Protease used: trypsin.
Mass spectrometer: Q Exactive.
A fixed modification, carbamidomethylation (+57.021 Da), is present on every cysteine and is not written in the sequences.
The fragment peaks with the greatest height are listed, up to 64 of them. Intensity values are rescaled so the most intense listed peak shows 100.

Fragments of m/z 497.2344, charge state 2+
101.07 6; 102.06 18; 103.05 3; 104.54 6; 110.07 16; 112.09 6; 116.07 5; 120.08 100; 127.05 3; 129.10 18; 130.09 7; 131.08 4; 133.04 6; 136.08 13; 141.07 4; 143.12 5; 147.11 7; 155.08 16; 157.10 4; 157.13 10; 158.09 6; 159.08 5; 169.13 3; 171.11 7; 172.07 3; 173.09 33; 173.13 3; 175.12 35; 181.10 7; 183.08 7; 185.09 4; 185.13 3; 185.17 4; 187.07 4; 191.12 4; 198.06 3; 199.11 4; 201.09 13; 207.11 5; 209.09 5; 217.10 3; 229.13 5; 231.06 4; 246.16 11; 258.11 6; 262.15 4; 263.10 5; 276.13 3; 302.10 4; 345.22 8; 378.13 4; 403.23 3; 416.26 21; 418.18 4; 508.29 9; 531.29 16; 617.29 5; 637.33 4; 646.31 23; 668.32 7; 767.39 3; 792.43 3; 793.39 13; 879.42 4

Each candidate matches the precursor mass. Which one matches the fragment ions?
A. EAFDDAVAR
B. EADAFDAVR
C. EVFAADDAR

A - EAFDDAVAR.

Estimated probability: 99%
Marked peaks:
120.08: F immonium
175.12: y1
173.09: a2
646.31: y6
416.26: y4
102.06: a1
531.29: y5
201.09: b2
793.39: y7
246.16: y2
345.22: y3
171.11: int. AV
183.08: b2-18
112.09: R-17 immonium
158.09: y1-17
263.10: int. FD
229.13: y2-17
143.12: int. AV-28
159.08: int. DA-28
302.10: int. DDA
187.07: int. DA
231.06: int. DD